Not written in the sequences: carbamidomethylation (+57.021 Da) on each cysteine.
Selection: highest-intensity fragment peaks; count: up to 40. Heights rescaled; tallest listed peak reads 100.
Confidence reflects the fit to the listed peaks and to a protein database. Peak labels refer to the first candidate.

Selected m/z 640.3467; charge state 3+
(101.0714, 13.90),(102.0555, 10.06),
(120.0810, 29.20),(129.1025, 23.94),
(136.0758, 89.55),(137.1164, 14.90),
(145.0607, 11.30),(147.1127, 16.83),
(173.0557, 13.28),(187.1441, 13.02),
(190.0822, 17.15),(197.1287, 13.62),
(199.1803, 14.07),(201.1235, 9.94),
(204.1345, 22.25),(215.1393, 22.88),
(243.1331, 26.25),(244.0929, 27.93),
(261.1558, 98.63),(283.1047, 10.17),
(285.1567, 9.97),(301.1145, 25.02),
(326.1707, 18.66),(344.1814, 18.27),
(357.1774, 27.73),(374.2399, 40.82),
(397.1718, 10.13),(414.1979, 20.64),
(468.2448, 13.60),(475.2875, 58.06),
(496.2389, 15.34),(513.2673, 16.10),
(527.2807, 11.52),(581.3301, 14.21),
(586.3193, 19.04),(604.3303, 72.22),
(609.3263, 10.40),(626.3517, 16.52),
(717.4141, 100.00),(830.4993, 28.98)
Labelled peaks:
y1 +K 147.1127
y2 +G 204.1345
y3 +G 261.1558
y4 +I 374.2399
y5 +T 475.2875
y6 +E 604.3303
y7 +L 717.4141
y8 +I 830.4993
b5 513.2673
b6 +L 626.3517
y6-H2O 586.3193
b5-NH3 496.2389
b6-NH3 609.3263
a2 129.1025
internal N(deam)G-CO 145.0607
internal N(deam)G 173.0557
internal TI-CO 187.1441
internal TI-H2O 197.1287
internal TI 215.1393
internal EL 243.1331
internal NE 244.0929
internal GLN 285.1567
internal N(deam)GQ 301.1145
internal LET-H2O 326.1707
internal LET 344.1814
internal LNE 357.1774
internal GLNE 414.1979
immonium Q 101.0714
immonium E 102.0555
immonium Y 136.0758
Proposed peptides:
#1 VGLNELYN(deam)GQILETIGGK	90%
#2 VGLNELYNGQ(deam)ILETIGGK	5%
The doubt is over which residue is modified.
Bond coverage: 10 of 17 | Protein match: Periostin (POSTN, Q15063) | Neutral mass: 1918.018 Da | Order not shown by the fragments: V1-E5, Y7-Q10

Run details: The sample was sourced from Homo sapiens. The sample was digested using trypsin. The spectra were recorded with HCD fragmentation.